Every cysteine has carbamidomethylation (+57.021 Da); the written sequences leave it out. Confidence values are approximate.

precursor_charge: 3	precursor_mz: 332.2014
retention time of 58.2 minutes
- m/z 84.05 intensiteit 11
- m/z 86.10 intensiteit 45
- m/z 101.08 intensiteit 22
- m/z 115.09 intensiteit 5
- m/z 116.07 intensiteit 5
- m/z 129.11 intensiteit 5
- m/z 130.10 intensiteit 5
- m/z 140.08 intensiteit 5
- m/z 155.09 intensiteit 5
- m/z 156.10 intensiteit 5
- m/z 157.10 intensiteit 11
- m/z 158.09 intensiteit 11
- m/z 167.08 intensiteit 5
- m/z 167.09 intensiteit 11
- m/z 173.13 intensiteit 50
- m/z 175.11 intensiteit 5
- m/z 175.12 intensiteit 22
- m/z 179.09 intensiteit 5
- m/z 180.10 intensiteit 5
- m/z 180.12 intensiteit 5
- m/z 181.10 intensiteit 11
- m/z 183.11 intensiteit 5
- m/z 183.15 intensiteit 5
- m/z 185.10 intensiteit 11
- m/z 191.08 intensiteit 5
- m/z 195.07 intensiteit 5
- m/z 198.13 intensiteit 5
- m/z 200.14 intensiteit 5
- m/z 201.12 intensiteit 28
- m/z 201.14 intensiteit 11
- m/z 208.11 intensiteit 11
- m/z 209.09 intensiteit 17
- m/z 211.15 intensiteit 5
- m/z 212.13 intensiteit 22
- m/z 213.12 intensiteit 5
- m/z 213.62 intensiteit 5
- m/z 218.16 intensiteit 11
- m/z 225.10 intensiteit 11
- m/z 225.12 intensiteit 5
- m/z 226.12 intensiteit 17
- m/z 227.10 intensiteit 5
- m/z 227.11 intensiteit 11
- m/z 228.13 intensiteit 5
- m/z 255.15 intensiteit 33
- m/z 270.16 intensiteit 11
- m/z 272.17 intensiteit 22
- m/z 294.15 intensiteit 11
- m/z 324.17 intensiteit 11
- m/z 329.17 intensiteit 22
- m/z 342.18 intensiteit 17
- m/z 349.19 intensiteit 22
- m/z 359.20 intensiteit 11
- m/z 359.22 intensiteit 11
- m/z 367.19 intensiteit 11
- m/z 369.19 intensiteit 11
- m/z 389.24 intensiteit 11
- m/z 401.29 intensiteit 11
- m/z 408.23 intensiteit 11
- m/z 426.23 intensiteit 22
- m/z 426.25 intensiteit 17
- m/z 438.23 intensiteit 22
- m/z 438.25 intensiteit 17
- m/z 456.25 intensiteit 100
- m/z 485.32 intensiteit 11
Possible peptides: {"SIQPLPSPR": "90%"}
Chemical formula: C44H75N13O13; Calculated mass: 993.5607 Da; Explained intensity: 51%; Backbone bonds with an ion: 7 of 8; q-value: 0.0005; Measured neutral mass: 993.582 Da
Annotated peaks: y1+ 175.12, y2+ 272.17, y3+ 359.20, y4+ 456.25, b2+ 201.12, b3+ 329.17, b4+ 426.23, y1-NH3+ 158.09, y2-NH3+ 255.15, y3-NH3+ 342.18, y4-H2O+ 438.25, b2-H2O+ 183.11, b4-H2O+ 408.23, a2+ 173.13, QP internal 226.12, immonium Q-NH3 84.05, immonium L/I 86.10, immonium R 129.11

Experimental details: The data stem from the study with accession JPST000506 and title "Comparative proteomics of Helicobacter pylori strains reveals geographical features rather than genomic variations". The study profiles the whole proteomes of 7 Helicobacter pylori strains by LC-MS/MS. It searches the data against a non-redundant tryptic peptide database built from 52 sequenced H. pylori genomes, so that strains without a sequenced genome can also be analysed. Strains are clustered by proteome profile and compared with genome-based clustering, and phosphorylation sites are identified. Sample details: organism: Helicobacter pylori. Enzymatic digestion was performed using trypsin.